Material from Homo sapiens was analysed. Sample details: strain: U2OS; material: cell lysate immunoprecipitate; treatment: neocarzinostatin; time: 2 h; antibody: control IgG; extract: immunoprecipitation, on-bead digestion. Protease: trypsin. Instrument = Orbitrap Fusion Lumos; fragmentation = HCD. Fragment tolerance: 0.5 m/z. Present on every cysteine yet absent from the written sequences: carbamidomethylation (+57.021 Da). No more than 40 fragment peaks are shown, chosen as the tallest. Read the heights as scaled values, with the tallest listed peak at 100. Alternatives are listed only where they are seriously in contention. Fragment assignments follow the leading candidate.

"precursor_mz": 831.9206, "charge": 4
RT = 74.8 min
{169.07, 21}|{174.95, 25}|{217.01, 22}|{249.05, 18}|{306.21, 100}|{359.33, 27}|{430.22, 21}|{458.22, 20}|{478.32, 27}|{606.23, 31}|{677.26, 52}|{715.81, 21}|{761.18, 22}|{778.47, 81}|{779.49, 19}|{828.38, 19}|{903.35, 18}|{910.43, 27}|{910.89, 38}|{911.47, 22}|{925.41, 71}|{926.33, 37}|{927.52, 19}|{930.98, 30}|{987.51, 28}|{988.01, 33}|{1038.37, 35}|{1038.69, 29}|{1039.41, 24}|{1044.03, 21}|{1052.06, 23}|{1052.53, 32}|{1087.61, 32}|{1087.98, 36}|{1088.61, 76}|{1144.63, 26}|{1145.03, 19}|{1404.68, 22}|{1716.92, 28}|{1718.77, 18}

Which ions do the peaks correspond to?
- y1+, 174.95
- a2+, 217.01
- y2+, 306.21
- b3+, 359.33
- a4+, 430.22
- b4+, 458.22
- y4+, 478.32
- y5+, 606.23
- y6+, 677.26
- y14++ or y7-NH3+, 761.18
- y7+, 778.47
- y7+ isotope, 779.49
- b7+, 828.38
- y8+, 925.41
- y8+ isotope, 926.33
- b16++, 930.98
- b17++, 987.51
- y9+, 1038.37
- b18++, 1052.06
- b19++, 1087.98

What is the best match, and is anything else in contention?
* LMNVIEKERVPYTDDGLEAIIFTAQGDMR 0.99

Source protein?
Replication factor C subunit 2 (RFC2, P35250), residues 202 to 230.

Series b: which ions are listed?
b3, b4, b7, b16, b17, b18 and b19.

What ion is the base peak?
m/z 306.21 is assigned as y2+, that is, the last 2 residues (MR), charge 1+.

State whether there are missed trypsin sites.
missed=2; after K7 and R9.